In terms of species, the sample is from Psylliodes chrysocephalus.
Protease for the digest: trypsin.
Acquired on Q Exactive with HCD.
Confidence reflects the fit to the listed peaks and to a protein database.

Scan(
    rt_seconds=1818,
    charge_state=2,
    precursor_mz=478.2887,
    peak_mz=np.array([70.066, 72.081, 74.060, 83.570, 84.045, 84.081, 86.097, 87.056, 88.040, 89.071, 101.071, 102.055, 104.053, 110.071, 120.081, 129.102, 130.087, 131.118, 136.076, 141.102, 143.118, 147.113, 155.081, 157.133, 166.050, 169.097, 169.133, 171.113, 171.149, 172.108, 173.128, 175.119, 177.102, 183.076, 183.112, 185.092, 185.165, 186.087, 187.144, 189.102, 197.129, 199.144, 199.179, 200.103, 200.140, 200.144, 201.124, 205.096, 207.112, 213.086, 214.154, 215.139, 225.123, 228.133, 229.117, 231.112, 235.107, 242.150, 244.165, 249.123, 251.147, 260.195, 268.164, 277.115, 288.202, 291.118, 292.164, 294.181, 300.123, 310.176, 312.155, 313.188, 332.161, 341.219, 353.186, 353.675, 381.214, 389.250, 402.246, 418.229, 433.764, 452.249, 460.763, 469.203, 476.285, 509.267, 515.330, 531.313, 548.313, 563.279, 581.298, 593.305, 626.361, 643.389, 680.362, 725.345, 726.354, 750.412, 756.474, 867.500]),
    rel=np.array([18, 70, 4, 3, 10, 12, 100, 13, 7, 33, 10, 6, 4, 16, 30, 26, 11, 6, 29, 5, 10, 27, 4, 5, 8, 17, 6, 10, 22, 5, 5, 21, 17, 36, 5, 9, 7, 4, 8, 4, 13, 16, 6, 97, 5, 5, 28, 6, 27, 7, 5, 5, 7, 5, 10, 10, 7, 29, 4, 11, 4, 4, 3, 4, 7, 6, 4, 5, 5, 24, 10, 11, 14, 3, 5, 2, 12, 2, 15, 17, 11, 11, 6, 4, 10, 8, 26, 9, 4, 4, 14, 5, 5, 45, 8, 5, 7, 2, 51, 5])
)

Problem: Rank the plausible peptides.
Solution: {"AQIQINLR": "99%"}

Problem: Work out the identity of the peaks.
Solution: 86.10 is imm L/I; 200.10 is b2; 756.47 is y6; 643.39 is y5; 183.08 is b2-NH3; 515.33 is y4; 175.12 is y1; 402.25 is y3; 87.06 is imm N; 313.19 is b3; 101.07 is imm Q; 84.05 is imm Q-NH3; 288.20 is y2; 172.11 is a2; 626.36 is y5-NH3; 867.50 is y7-NH3; 341.22 is internal INL

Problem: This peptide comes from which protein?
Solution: Uncharacterized protein (PSYICH_LOCUS4816, A0A9P0CSK5), residues 393 to 400.

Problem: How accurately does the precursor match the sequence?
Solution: Against the calculated m/z of 478.2878, the error is +1.9 ppm.

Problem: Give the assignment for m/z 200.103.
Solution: The peak at m/z 200.103 is assigned to b2, which represents the first 2 residues (AQ), charge 1+.

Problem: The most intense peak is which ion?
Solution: That peak, m/z 86.097, is imm L/I: the immonium ion of leucine or isoleucine.